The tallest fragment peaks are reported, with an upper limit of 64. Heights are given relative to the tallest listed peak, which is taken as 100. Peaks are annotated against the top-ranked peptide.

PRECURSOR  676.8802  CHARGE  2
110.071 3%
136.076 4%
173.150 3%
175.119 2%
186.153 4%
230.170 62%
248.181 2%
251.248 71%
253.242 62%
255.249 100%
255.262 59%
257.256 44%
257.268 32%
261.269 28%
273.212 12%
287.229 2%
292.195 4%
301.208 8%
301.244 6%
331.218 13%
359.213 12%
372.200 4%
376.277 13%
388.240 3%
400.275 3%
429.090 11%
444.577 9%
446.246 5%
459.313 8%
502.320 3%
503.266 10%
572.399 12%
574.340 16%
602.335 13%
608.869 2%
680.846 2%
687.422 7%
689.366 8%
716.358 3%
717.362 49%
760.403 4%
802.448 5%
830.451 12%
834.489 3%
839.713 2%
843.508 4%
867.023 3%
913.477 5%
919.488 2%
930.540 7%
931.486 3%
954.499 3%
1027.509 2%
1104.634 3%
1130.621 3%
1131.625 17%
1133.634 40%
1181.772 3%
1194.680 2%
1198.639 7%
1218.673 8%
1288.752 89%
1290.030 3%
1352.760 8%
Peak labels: 376.277 (y1); 359.213 (b1); 446.246 (b2); 503.266 (b3); 602.335 (b4); 717.362 (b5); 830.451 (b6); 459.313 (y2-CH4SO); 572.399 (y3-CH4SO); 687.422 (y4-CH4SO); 843.508 (y6-CH4SO); 930.540 (y7-CH4SO); 331.218 (a1); 574.340 (a4); 689.366 (a5); 802.448 (a6); 230.170 (whole tag)
First choice: [TMT6plex]-ESGVDLM[Oxidation]K[TMT6plex]
Match confidence: 90%
Chemical formula: C52[13C]8H103N11[15N]2O19S
Calculated mass: 1351.7423 Da
Precursor error: +2.6 ppm
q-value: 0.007
Order not fixed by the main ion series: none

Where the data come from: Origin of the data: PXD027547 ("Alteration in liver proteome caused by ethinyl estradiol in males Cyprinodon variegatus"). The sample was prepared from Cyprinodon variegatus. Digestion enzyme: trypsin. Acquisition instrument: LTQ Orbitrap Elite.